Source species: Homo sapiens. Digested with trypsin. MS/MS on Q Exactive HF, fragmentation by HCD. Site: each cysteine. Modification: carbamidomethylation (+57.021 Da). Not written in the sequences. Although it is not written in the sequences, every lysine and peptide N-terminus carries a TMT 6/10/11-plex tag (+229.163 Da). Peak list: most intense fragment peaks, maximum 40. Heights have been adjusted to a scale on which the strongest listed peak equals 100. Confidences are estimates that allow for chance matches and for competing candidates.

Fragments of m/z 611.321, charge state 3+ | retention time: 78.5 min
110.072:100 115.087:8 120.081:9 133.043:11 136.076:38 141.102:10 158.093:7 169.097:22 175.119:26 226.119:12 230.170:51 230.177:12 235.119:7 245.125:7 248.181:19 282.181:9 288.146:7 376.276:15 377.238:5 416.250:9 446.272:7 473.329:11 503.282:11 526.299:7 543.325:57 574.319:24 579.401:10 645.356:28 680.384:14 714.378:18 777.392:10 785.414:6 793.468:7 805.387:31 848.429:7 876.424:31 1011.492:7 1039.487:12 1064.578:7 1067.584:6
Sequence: WSAACAYLHPALSR, 0.99
PTMs: only the fixed ones | Chemical formula: C80[13C]4H127N22[15N]O21S | Theoretical neutral mass: 1830.9402 Da | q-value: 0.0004 | Protein's organism: Homo sapiens | Measured neutral mass: 1830.941 Da
Fragment ions:
110.072 100 imm(H)
115.087 8 unknown
120.081 9 unknown
133.043 11 imm(C(cam))
136.076 38 imm(Y)
141.102 10 PA-CO internal
158.093 7 y1-NH3+
169.097 22 PA internal
175.119 26 y1+
226.119 12 unknown
230.170 51 whole tag
230.177 12 unknown
235.119 7 HP internal
245.125 7 y2-NH3+
248.181 19 unknown
282.181 9 PAL internal
288.146 7 unknown
376.276 15 unknown
377.238 5 unknown
416.250 9 b1+
446.272 7 y4+
473.329 11 unknown
503.282 11 b2+
526.299 7 y5-NH3+
543.325 57 y5+
574.319 24 b3+
579.401 10 unknown
645.356 28 b4+
680.384 14 y6+
714.378 18 unknown
777.392 10 a5+
785.414 6 unknown
793.468 7 y7+
805.387 31 b5+
848.429 7 a6+
876.424 31 b6+
1011.492 7 a7+
1039.487 12 b7+
1064.578 7 unknown
1067.584 6 unknown